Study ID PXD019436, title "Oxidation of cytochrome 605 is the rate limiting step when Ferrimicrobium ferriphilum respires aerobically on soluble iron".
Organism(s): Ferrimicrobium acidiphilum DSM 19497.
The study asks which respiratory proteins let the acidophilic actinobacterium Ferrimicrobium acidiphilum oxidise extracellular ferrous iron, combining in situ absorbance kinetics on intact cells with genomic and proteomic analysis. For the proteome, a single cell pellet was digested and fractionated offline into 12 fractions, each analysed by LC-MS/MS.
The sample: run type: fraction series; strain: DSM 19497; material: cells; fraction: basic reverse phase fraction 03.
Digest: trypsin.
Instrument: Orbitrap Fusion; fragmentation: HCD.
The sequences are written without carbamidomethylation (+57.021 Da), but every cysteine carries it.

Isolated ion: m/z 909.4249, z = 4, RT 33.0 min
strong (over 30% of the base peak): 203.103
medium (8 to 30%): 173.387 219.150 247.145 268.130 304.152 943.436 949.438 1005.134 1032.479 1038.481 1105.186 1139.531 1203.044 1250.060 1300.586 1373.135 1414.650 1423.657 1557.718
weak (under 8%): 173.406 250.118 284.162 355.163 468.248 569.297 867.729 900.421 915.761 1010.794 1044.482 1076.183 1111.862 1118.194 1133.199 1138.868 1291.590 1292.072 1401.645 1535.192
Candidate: FVTEM(ox)NSYAQSLGLHHTHYGDPSGVTPSTLSTPS
Estimated confidence: likely
Measured neutral mass: 3633.670 Da
Fragment assignments: y2 (203.103), a2 (219.150), b2 (247.145), y3 (304.152), b25 3+ (915.761), b26 3+ (949.438), b28 3+ (1010.794), b29 3+ (1044.482), b21 2+ (1203.044), b25 2+ (1373.135), b26-H2O 2+ (1414.650), b26 2+ (1423.657), b14 (1557.718)